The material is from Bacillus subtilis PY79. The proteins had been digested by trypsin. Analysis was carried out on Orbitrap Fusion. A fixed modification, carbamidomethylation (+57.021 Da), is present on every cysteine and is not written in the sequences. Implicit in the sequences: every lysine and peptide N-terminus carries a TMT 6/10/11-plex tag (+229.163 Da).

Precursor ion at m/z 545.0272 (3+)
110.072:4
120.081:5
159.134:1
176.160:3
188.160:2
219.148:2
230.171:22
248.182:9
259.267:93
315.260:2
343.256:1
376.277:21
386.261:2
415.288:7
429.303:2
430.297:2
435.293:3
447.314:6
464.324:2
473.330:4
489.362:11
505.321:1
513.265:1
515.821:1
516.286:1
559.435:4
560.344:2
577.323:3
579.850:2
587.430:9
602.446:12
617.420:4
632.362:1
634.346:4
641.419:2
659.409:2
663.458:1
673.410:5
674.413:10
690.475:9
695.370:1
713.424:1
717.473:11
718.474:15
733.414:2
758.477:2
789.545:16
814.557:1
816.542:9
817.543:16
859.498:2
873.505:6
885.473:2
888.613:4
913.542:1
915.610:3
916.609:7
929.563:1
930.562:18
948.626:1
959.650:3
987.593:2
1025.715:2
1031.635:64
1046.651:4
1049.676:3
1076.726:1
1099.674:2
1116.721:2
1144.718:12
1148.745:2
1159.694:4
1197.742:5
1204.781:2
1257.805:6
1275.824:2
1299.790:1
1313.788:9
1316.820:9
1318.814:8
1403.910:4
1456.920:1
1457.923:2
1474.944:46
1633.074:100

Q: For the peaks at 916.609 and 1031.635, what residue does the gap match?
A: gap=115.026; residue=aspartate (D); residue mass=115.027

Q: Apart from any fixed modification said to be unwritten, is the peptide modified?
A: No, nothing to report.

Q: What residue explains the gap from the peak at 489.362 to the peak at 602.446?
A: Between the peaks lies a gap of 113.084, matching leucine or isoleucine (L/I), for which the residue mass is 113.084.

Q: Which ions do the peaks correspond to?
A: y(1) 376.277, y(2) 489.362, y(3) 602.446, y(4) 717.473, y(5) 816.542, y(6) 915.610, y(7) 1046.651, b(1) 587.430, b(2) 718.474, b(3) 817.543, b(4) 916.609, b(5) 1031.635, b(6) 1144.718, b(7) 1257.805, a(1) 559.435, a(2) 690.475, a(3) 789.545, a(4) 888.613, a(6) 1116.721, precursor 1633.074, tag ion 230.171

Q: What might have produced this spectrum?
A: KMVVDILK
Est. probability: 0.99
Probable second peptide in the scan: KVQLVGDDLFVTNTKK [z=5] - b(3) 814.557, y(4) 948.626, y(5) 1049.676, y(6) 1148.745, b(8) 1313.788